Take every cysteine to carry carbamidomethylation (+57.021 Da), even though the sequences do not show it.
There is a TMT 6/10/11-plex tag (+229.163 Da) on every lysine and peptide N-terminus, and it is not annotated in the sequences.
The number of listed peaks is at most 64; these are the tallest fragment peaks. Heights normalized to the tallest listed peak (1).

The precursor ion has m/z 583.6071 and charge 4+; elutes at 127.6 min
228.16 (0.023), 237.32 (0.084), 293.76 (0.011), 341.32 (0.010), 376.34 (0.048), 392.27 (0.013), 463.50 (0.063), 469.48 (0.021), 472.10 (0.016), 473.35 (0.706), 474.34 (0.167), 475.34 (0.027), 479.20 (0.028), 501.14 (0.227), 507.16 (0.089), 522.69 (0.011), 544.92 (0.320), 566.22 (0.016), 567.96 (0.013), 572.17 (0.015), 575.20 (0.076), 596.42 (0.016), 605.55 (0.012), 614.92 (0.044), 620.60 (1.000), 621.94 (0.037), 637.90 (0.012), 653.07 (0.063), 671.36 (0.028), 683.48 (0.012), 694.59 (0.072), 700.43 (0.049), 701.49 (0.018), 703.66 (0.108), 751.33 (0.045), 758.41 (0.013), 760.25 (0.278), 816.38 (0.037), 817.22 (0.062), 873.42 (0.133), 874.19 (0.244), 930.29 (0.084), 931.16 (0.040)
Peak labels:
376.34	y1 +K
473.35	y2 +P
237.32	y2^2
700.43	y4 +NL
653.07	b7^2
703.66	b8^2 +T
760.25	b9^2 +I
930.29	b12^2 +INL
694.59	b8-18^2
873.42	b11^2 or y13^2
474.34	y2 M+1
701.49	y4 M+1
Suggested sequence: KCPFEAITIINLPK
Confidence in the match: high
Next best: none
Mods: only the fixed ones
Formula: C100[13C]12H186N21[15N]3O26S
Calculated mass: 2330.4004 Da
Mass error: -0.5 ppm
Matched intensity: 41%
Bonds covered: 6 of 13
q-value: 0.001
Protein's organism: Paratrimastix pyriformis
Residues the ladder does not order: K1-I7, N11-L12

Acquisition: The sample comes from Paratrimastix pyriformis. Sample conditions: material: cells; tmt channels: differential centrifugation subcellular fractions (LOPIT). Protease used: trypsin. The instrument in this experiment was Orbitrap Fusion; ions were fragmented by CID. Fragment tolerance: 0.5 m/z.